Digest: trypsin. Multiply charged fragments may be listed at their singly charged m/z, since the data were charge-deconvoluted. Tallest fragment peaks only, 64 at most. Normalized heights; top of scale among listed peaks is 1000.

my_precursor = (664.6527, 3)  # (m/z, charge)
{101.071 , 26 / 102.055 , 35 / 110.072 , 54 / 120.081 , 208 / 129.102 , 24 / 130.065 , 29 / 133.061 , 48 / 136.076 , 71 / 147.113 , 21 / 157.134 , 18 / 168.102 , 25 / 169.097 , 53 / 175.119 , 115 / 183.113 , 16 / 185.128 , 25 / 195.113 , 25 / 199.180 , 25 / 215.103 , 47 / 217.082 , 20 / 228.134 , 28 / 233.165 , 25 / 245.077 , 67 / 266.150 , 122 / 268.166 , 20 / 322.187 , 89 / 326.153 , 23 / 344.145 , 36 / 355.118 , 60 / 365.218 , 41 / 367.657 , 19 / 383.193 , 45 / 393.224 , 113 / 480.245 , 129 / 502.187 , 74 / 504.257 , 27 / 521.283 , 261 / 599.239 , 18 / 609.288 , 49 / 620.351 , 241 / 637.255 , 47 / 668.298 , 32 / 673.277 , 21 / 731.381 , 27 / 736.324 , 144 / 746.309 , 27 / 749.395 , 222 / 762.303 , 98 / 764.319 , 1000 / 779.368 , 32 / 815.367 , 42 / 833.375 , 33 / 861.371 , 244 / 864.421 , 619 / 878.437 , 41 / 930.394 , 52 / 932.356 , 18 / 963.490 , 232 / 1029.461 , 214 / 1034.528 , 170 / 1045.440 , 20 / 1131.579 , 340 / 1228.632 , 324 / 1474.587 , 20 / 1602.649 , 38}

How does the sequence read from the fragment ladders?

Precursor m/z 664.6527 at 3+ works out to 1990.936 Da neutral mass.

For the y series, read from the C-terminus and start from water plus a proton (19.018):
y1 175.119: +156.101 = R
y2 322.187: +147.068 = F
y3 393.224: +71.037 = A
y4 521.283: +128.059 = Q
y5 620.351: +99.068 = V
y6 749.395: +129.044 = E
y7 864.421: +115.026 = D
y8 963.490: +99.069 = V
y9 1034.528: +71.038 = A
y10 1131.579: +97.051 = P
y11 1228.632: +97.053 = P
Subtracting the last y ion from MH+: 763.31 = residues left unassigned

b ladder, starting at 1.007 for a proton, read from the N-terminus:
b 355.118: +354.111 = residues left unassigned
b 502.187: +147.069 = F
b 764.319: +262.132 = possibly V + Y (order not shown)
b 861.371: +97.052 = P
b 1029.461: +168.090 = possibly A + P (order not shown)

Result: <354.111>F<262.132>PPAVDEVQAFR, incomplete where a mass is shown.

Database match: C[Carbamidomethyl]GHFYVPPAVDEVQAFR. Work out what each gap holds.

Gap 354.111 -> C[Carbamidomethyl]GH (354.111)
Gap 262.132 -> YV (262.132)
The peptide's calculated mass is 1990.936 Da.

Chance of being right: 99%
Fragment annotation:
175.119 y1+
322.187 y2+
393.224 y3+
521.283 y4+
620.351 y5+
749.395 y6+
864.421 y7+
963.490 y8+
1034.528 y9+
1131.579 y10+
1228.632 y11+
355.118 b3+
502.187 b4+
764.319 b6+
861.371 b7+
1029.461 b9+
504.257 y4-NH3+
731.381 y6-H2O+
746.309 b6-H2O+
736.324 a6+
833.375 a7+
169.097 int(PA)
195.113 int(PP)
215.103 int(VD)
217.082 int(DE-CO)
228.134 int(VQ)
245.077 int(DE)
266.150 int(PPA)
268.166 int(PAV)
344.145 int(VDE)
365.218 int(VPPA)
383.193 int(PAVD)
480.245 int(PPAVD)
609.288 int(PPAVDE)
101.071 imm. Q
102.055 imm. E
110.072 imm. H
120.081 imm. F
136.076 imm. Y